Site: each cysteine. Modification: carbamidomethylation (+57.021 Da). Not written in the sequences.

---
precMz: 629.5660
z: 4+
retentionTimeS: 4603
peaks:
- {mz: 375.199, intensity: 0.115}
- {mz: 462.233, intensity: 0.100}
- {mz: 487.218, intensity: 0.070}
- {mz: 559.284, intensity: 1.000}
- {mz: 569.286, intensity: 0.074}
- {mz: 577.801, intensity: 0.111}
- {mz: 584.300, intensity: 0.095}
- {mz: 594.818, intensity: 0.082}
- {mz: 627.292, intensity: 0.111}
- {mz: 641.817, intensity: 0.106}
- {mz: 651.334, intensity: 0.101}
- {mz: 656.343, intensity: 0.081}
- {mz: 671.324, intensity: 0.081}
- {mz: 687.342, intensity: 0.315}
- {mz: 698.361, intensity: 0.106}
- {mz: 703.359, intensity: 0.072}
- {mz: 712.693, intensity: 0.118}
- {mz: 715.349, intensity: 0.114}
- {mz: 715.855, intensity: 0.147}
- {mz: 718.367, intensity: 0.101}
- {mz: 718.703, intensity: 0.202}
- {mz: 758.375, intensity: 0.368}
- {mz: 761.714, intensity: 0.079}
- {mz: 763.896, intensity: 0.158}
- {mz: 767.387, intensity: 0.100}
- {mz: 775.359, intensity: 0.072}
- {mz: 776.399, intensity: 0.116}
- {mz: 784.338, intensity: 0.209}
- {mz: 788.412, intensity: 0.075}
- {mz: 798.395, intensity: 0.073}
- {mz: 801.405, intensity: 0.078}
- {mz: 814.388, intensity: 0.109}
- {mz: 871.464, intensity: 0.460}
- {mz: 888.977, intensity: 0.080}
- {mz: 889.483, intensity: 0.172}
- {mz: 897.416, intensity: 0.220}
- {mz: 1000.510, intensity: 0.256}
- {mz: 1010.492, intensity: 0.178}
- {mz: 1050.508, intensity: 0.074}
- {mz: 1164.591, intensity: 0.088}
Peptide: NTFDFNHIYILHELAQPSAER
Probability: 99%
Modified residues: none
Molecular formula: C114H167N31O34
Calculated mass: 2514.2292 Da
Matched intensity: 55%
Observed mass: 2514.235 Da
Ion assignments:
375.199: y3
462.233: y4
559.284: y5
569.286: y10²⁺
687.342: y6
718.367: y18³⁺
718.703: y18³⁺ M+1
758.375: y7
763.896: y13²⁺
767.387: y19³⁺
814.388: b13-NH3²⁺
871.464: y8
888.977: y15²⁺
1000.510: y9

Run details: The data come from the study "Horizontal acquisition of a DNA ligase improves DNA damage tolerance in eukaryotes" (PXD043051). Organism(s): Adineta vaga. Experimental condition: material: whole animal soluble protein extract. The protease used was trypsin. The peptides were measured on timsTOF Pro.